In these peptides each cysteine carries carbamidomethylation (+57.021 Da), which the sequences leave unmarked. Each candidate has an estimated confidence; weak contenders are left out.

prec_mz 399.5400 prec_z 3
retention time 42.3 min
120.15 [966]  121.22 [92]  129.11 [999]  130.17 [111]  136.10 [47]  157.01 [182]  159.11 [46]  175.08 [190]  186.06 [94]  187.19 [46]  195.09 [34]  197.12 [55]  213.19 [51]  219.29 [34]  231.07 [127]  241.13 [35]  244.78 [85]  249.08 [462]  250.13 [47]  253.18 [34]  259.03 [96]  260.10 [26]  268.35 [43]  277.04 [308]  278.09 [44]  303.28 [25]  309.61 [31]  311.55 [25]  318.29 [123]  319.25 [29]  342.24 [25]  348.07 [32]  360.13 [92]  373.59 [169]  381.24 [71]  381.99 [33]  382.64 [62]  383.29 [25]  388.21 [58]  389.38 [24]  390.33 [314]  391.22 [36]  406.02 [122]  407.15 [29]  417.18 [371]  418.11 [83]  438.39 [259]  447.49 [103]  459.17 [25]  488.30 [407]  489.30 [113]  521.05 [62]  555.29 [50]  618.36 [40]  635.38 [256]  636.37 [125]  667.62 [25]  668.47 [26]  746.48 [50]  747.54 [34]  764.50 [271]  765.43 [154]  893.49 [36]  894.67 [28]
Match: GVFEEFAGGKR, probability 99%
Modifications: none | Molecular formula: C54H81N15O16 | Matched intensity: 61% | Bond coverage: 9 of 10 | Source protein: Aspartate--tRNA(Asp/Asn) ligase (aspS, B7KN33) | Position in protein: 259-269 | Taxon: Methylorubrum extorquens | Precursor neutral mass: 1195.598 Da | Stretches of unproven order: G1-V2
Annotation: 120.15 = imm. F, 129.11 = a_2, 157.01 = b_2, 175.08 = y_1, 244.78 = y_5 2+, 303.28 = y_2, 318.29 = y_6 2+, 360.13 = y_3, 382.64 = y_7 2+, 390.33 = b_7 2+, 417.18 = y_4, 418.11 = y_4 isotope, 447.49 = y_8 2+ or b_9 2+, 488.30 = y_5, 489.30 = y_5 isotope, 635.38 = y_6, 636.37 = y_6 isotope, 764.50 = y_7, 765.43 = y_7 isotope, 893.49 = y_8

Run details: Sample source (organism): Methylorubrum extorquens PA1. Sample conditions: strain: PA1; material: bacterial cells; setting: in planta (Arabidopsis thaliana phyllosphere). The digestion used trypsin. How were the spectra acquired? On Orbitrap Fusion, using HCD. Fragment tolerance: 0.5 m/z.